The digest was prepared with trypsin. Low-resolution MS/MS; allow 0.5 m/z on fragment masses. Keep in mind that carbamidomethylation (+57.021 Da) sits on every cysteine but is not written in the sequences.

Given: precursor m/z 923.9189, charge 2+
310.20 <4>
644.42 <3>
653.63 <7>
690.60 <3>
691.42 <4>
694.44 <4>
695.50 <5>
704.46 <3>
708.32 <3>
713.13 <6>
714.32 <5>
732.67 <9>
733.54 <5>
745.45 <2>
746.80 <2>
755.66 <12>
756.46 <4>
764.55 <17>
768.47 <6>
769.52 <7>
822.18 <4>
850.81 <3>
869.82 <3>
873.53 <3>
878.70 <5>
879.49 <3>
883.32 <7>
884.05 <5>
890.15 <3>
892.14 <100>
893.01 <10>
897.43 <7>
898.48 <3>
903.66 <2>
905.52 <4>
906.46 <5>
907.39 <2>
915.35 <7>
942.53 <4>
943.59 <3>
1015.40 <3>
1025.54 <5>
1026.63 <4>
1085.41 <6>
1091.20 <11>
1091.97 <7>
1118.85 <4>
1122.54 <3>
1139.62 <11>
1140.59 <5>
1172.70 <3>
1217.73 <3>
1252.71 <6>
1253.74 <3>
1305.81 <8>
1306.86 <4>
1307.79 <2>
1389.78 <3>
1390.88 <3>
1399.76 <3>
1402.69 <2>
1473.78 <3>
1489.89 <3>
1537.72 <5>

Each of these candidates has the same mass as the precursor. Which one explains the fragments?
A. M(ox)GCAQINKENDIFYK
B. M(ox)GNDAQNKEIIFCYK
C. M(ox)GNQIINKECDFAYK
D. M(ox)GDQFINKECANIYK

Answer: D (M(ox)GDQFINKECANIYK). Matched b and y ions stand at 7 for A, 7 for B, 9 for C and 14 for D.

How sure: confident
What each peak is:
310.20 y2
708.32 b6
755.66 y12-H2O^2
764.55 y12^2
768.47 y6
897.43 y7
898.48 y7 M+1
1025.54 y8
1026.63 y8 M+1
1122.54 y9-NH3
1139.62 y9
1140.59 y9 M+1
1252.71 y10
1253.74 y10 M+1
1399.76 y11
1537.72 b13